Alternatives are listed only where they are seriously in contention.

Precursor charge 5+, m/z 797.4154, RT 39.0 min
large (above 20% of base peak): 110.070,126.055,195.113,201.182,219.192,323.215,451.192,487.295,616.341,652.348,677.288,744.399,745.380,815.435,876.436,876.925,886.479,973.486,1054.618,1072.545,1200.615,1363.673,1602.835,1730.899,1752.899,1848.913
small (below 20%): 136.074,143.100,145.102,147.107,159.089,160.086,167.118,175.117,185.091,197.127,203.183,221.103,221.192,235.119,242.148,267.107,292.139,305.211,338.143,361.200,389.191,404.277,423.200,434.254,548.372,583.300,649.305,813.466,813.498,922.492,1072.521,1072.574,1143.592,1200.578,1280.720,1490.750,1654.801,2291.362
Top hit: (+42.01)-AAEHPEPPK(+304.21)GELQLPPPPPPGHYGAWAAQELQAR (confidence 99%)
Modifications: acetylation on the N-terminus and an iTRAQ 8-plex tag on K9
Precursor mass error: -0.7 ppm
Share of listed intensity explained: 69%
Cleavages seen: 22 of 33
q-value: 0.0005
From protein: Splicing factor 3B subunit 2 (Sf3b2, Q3UJB0)
Residues whose order the peaks leave open: A1-A2, E3-H4, P5-E6, P7-K9, G10-E11, P20-H22, L31-A33
Annotation:
m/z 110.070: imm. H
m/z 136.074: imm. Y
m/z 159.089: imm. W
m/z 167.118: internal-PP-CO
m/z 175.117: y1
m/z 185.091: b2
m/z 195.113: internal-PP
m/z 235.119: internal-HP
m/z 242.148: internal-LQ
m/z 267.107: internal-EH
m/z 292.139: internal-PGH
m/z 305.211: tag ion
m/z 338.143: internal-AEH
m/z 389.191: internal-PPGH
m/z 423.200: a4
m/z 451.192: b4
m/z 487.295: y4
m/z 583.300: internal-PPPPGH
m/z 616.341: y5
m/z 649.305: internal-PPPGHY
m/z 652.348: b9(2+)
m/z 677.288: b6
m/z 744.399: y6
m/z 745.380: b11(2+)
m/z 815.435: y7
m/z 876.436: y16(2+)
m/z 886.479: y8
m/z 922.492: b14(2+)
m/z 973.486: y18(2+)
m/z 1072.545: y9
m/z 1143.592: y10
m/z 1200.615: y11
m/z 1363.673: y12
m/z 1602.835: b12
m/z 1654.801: y15
m/z 1730.899: b13
m/z 1848.913: y17

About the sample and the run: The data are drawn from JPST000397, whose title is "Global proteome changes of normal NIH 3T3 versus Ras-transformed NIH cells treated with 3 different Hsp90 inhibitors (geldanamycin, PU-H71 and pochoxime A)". organism=Mus musculus. Cell pellets after 24 h inhibitor or DMSO treatment; tryptic digestion, iTRAQ 8-plex labelling, peptide fractionation, LC-MS/MS on TripleTOF 5600, quantification with ProteinPilot. Experimental condition: material: cultured fibroblast cells; time: 24 h treatment; medium: DMEM with 10% fetal bovine serum; mixed in run: normal NIH-3T3 and Ras-transformed NIH-3T3 cells treated with vehicle (DMSO), geldanamycin, PU-H71 or pochoxime A. The enzyme used for digestion was trypsin. Instrument = TripleTOF 5600.